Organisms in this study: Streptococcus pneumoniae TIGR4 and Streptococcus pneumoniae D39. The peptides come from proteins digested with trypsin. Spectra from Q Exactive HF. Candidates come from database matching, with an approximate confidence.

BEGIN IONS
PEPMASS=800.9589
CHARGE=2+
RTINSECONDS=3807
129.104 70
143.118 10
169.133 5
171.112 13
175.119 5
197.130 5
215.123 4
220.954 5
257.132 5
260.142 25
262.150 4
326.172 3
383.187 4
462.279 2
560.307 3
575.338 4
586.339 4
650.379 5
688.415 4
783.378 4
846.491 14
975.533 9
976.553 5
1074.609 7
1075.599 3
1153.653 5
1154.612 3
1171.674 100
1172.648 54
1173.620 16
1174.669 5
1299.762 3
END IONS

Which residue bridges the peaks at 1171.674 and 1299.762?
The gap equals 128.088 and corresponds to lysine (K), which has a residue mass of 128.095.

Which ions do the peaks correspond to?
a2 143.118, b2 171.112, y1 175.119, internal-MK 260.142, y2 262.150, internal-PVE 326.172, internal-PVEG 383.187, y5 575.338, y11++ 586.339, y12++ 650.379, y8 846.491, y9 975.533, y10 1074.609, y11-H2O 1153.653, y11 1171.674, y12 1299.762

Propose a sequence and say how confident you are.
AVMKPVEGTILTVSR, 99%

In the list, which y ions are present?
y1, y2, y5, y8, y9, y10, y11 and y12.

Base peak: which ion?
The peak at m/z 1171.674 is y11: the last 11 residues (PVEGTILTVSR), charge 1+.